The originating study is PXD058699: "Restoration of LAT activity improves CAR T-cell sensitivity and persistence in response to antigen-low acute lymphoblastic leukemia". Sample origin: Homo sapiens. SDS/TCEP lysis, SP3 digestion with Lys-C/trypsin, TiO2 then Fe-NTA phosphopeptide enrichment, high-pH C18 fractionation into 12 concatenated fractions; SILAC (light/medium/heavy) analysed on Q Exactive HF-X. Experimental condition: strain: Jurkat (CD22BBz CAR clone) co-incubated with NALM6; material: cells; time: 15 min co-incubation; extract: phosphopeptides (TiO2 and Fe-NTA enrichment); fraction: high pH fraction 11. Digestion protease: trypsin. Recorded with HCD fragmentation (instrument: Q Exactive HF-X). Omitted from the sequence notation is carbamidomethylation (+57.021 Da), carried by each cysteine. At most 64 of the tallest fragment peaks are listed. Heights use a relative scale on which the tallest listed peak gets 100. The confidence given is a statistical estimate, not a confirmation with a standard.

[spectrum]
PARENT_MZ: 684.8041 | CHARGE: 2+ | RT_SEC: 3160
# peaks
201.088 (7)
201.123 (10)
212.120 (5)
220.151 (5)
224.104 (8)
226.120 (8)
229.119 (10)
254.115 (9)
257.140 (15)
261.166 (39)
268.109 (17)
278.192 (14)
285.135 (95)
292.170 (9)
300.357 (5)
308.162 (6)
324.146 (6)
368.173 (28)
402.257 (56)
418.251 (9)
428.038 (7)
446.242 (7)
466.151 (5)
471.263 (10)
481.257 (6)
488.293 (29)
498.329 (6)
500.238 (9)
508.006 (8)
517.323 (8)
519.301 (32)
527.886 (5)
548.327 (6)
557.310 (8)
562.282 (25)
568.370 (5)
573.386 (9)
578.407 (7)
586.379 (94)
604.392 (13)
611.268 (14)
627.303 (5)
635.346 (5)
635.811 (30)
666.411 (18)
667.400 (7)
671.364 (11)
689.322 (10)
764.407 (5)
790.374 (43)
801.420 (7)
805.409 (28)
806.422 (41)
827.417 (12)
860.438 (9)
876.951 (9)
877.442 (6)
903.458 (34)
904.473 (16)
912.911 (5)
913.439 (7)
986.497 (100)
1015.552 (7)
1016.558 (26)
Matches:
* FHT(ph)ITTSYYR | 99%
Modified residues: phosphorylation on T3
Calculated mass: 1367.5911 Da
Precursor mass error: +1.8 ppm
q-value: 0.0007
Protein: Ras-related protein Rab-10 (RAB10, P61026)
Protein positions: 71-80
Taxon: Homo sapiens
Order not fixed by the main ion series: T6-R10
Peak assignments: y8-H3PO4 (986.50); b2 (285.14); y6 (790.37); y7 (903.46); precursor-H3PO4²⁺ (635.81); b3-H3PO4 (368.17); y9-H3PO4²⁺ (562.28); a2 (257.14); y9²⁺ (611.27); y5 (689.32); b4-H3PO4 (481.26); b3 (466.15)